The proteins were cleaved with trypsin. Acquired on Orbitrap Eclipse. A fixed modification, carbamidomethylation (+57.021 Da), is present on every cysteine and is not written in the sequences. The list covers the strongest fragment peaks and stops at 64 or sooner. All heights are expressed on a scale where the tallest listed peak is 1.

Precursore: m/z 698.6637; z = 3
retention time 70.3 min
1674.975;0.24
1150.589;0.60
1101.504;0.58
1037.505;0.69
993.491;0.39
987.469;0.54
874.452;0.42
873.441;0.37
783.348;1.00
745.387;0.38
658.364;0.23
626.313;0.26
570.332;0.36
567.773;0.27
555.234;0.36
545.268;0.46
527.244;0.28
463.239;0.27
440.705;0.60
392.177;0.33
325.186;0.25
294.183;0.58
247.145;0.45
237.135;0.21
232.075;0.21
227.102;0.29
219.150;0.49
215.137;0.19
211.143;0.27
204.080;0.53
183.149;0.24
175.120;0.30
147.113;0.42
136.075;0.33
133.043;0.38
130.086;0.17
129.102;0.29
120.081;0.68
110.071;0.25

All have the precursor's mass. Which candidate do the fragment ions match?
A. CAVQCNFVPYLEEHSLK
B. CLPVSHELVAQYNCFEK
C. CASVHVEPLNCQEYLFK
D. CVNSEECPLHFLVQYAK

C, CASVHVEPLNCQEYLFK. Match counts for b and y ions: 2 for A, 1 for B, 11 for C and 1 for D.

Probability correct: 0.99
What each peak is:
y1	147.113
y2	294.183
y4	570.332
y7	987.469
y8	1101.504
b2	232.075
b5	555.234
b7	783.348
b7++	392.177
b8++	440.705
b9	993.491
y1-H2O	129.102
y1-NH3	130.086
b10-H2O++	545.268
a1	133.043
a2	204.080
a5	527.244
internal-PL-CO	183.149
internal-PL	211.143
internal-EP	227.102
internal-VH	237.135
internal-PLN	325.186
imm. H	110.071
imm. F	120.081
imm. Y	136.075